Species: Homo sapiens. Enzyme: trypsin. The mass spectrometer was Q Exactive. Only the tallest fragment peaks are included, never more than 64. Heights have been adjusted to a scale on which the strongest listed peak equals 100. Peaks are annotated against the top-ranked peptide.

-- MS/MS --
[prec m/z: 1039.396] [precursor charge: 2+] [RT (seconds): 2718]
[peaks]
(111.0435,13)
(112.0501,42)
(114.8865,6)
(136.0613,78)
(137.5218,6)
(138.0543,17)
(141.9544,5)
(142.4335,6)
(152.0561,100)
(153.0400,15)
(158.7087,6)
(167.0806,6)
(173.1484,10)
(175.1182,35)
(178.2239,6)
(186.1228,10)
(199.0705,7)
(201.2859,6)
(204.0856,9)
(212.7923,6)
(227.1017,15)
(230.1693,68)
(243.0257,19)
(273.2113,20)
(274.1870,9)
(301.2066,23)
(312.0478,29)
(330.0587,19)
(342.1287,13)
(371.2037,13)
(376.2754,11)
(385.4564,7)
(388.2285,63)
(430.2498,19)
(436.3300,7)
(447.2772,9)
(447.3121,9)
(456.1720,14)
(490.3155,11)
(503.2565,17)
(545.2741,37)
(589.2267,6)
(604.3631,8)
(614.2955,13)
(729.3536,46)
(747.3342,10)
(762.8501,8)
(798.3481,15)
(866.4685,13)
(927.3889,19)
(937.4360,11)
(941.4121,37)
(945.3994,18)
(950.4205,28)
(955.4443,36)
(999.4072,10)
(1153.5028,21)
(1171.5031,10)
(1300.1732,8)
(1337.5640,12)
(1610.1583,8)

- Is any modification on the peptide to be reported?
  Yes. Modification entry: a TMT 6/10/11-plex tag on the N-terminus, phosphorylation on S4 and phosphorylation on S6.

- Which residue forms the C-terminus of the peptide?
  R = arginine.

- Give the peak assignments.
  175.1182 (y1+), 274.1870 (y2+), 388.2285 (y3+), 503.2565 (y4+), 729.3536 (y6+), 955.4443 (y8+), 301.2066 (b1+), 430.2498 (b2+), 545.2741 (b3+), 371.2037 (y3-NH3+), 937.4360 (y8-H2O+), 1153.5028 (y10-H3PO4+), 614.2955 (b4-H3PO4+), 273.2113 (a1+), 342.1287 (internal-PED), 456.1720 (internal-PEDN), 230.1693 (intact tag)

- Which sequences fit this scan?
  [TMT6plex]-AEDS[Phospho]DS[Phospho]EPEPEDNVR
Probability: 0.99

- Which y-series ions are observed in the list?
  y1, y2, y3, y4, y6 and y8.

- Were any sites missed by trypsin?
  There are none.

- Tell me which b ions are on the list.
  b1, b2 and b3.

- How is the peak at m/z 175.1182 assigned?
  The annotation at m/z 175.1182 is y1+, which stands for the last residue (R), charge 1+.